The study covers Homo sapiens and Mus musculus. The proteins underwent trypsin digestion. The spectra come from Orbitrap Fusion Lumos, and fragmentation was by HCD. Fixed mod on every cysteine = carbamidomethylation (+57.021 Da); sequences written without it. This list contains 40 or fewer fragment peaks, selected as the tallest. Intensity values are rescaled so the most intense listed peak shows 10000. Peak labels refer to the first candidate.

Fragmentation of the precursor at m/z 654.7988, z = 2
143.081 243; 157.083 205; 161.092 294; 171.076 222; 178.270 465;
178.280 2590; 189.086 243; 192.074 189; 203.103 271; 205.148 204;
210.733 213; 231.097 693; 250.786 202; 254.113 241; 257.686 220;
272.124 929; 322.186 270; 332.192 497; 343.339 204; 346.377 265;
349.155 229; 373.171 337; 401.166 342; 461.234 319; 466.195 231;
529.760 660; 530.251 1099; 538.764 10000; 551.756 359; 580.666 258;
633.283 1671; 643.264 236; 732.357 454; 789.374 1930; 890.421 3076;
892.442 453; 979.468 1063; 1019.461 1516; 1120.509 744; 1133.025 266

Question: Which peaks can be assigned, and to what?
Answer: 332.192 -> y3 +GQK, 461.234 -> y4 +E, 633.283 -> y6 +GD, 732.357 -> y7 +V, 789.374 -> y8 +G, 890.421 -> y9 +T, 1019.461 -> y10 +E, 1120.509 -> y11 +T, 189.086 -> b2 +ST, 551.756 -> y11-H2O^2+, 171.076 -> b2-H2O, 272.124 -> b3-H2O, 401.166 -> b4-H2O, 161.092 -> a2

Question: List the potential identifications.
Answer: STTETGVGDEGQK
Confidence: near certain, 99%
Other candidates: none found